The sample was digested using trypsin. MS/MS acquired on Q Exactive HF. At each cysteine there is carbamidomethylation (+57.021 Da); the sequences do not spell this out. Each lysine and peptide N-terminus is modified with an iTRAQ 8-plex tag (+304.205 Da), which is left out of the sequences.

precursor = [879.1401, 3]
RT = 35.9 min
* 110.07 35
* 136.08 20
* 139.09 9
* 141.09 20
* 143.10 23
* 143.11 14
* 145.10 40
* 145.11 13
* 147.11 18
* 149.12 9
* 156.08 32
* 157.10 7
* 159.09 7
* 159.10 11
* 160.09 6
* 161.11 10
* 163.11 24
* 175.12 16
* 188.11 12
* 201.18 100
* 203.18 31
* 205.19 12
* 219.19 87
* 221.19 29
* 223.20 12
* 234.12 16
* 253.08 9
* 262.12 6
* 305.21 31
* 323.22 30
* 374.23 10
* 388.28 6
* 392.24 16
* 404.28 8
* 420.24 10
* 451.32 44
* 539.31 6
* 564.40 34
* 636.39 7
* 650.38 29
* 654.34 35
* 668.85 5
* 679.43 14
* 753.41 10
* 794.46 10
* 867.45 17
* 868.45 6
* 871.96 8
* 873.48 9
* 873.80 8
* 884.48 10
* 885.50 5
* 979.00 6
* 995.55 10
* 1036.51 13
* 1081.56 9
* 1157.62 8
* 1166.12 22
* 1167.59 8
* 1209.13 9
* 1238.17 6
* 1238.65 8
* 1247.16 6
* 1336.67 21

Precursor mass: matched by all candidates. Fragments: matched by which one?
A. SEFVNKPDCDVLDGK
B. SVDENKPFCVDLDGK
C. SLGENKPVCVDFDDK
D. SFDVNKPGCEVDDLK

Result: D, SFDVNKPGCEVDDLK. Matched b and y fragment ions: 2 for A, 2 for B, 2 for C and 15 for D.

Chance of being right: 99%
Assignments:
- 392.24: b1
- 451.32: y1
- 539.31: b2
- 564.40: y2
- 650.38: b6(2+)
- 654.34: b3
- 668.85: y9(2+)
- 679.43: y3
- 753.41: b4
- 794.46: y4
- 867.45: b5
- 871.96: b10(2+)
- 873.48: p-NH3(3+)
- 979.00: b12(2+)
- 1036.51: b13(2+)
- 1336.67: y9